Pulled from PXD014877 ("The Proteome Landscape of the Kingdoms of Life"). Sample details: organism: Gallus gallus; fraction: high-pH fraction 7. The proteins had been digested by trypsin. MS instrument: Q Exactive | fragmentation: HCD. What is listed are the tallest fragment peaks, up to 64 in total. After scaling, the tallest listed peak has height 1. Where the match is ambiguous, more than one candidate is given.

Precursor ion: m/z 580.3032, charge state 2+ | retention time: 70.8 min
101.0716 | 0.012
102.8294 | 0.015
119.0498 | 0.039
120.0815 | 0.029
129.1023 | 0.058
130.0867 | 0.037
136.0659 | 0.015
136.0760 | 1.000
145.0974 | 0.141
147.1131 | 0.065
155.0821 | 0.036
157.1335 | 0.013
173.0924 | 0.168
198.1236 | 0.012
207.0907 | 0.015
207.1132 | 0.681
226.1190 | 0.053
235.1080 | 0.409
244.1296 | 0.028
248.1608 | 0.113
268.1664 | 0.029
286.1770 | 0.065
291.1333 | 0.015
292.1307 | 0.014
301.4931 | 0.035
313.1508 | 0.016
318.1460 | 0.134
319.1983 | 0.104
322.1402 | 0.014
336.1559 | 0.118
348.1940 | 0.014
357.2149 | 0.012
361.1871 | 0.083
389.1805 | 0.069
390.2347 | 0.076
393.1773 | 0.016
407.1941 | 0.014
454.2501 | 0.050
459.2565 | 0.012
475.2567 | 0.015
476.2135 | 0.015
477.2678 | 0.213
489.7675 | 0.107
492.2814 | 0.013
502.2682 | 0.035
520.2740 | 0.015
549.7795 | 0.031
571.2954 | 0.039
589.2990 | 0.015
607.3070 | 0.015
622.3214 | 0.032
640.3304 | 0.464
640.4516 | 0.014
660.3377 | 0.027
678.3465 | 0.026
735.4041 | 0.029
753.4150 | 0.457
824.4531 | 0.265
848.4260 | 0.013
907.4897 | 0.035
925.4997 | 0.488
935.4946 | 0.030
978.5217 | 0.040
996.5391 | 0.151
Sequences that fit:
  YATALYSAATK [confident, 99%]
Modified residues: none
Calculated monoisotopic mass: 1158.5921 Da
Share of listed intensity explained: 92%
Bond coverage: 10 of 10
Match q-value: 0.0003
From protein: ATP synthase peripheral stalk subunit OSCP, mitochondrial (ATP5O, A0A8V0Y9X9)
Position in protein: 67-77
Neutral mass: 1158.592 Da
Identified fragments:
| m/z | ion |
|---|---|
| 147.1131 | y1 |
| 248.1608 | y2 |
| 319.1983 | y3 |
| 390.2347 | y4 |
| 477.2678 | y5 |
| 640.3304 | y6 |
| 753.4150 | y7 |
| 824.4531 | y8 |
| 925.4997 | y9 |
| 996.5391 | y10 |
| 235.1080 | b2 |
| 336.1559 | b3 |
| 407.1941 | b4 |
| 520.2740 | b5 |
| 129.1023 | y1-H2O |
| 130.0867 | y1-NH3 |
| 459.2565 | y5-H2O |
| 622.3214 | y6-H2O |
| 735.4041 | y7-H2O |
| 907.4897 | y9-H2O |
| 454.2501 | y9-H2O++ |
| 978.5217 | y10-H2O |
| 489.7675 | y10-H2O++ |
| 318.1460 | b3-H2O |
| 389.1805 | b4-H2O |
| 502.2682 | b5-H2O |
| 207.1132 | a2 |
| 492.2814 | a5 |
| 571.2954 | parent-H2O++ |
| 145.0974 | int(AT-CO) |
| 155.0821 | int(AT-H2O) |
| 173.0924 | int(AT) |
| 226.1190 | int(ATA-H2O) |
| 244.1296 | int(ATA) |
| 268.1664 | int(TAL-H2O) |
| 286.1770 | int(TAL) |
| 322.1402 | int(YSA) |
| 348.1940 | int(ALY) |
| 357.2149 | int(ATAL) |
| 393.1773 | int(YSAA) |
| 136.0760 | imm Y |